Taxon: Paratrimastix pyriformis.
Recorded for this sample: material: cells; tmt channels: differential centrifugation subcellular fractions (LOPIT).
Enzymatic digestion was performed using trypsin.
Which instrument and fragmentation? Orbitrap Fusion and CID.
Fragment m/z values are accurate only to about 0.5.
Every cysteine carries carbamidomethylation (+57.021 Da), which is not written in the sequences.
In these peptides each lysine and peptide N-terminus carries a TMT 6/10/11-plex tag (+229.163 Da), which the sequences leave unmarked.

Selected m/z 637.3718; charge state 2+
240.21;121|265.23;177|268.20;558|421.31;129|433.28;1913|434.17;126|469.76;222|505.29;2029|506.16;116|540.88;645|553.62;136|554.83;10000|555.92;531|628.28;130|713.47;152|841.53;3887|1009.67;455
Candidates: {"IAGELQPAVF": 0.90}
Modifications: only the fixed ones; Calculated monoisotopic mass: 1272.7281 Da; Error: +0.8 ppm; Share of listed intensity explained: 31%; Bond coverage: 3 of 9; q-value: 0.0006; Protein's organism: Paratrimastix pyriformis; Specificity: one end was not made by the enzyme; Order not shown by the fragments: I1-L5, P7-A8, V9-F10
Labelled peaks: 265.23 y2, 433.28 y4, 434.17 y4 M+1, 713.47 b5, 841.53 b6, 1009.67 b8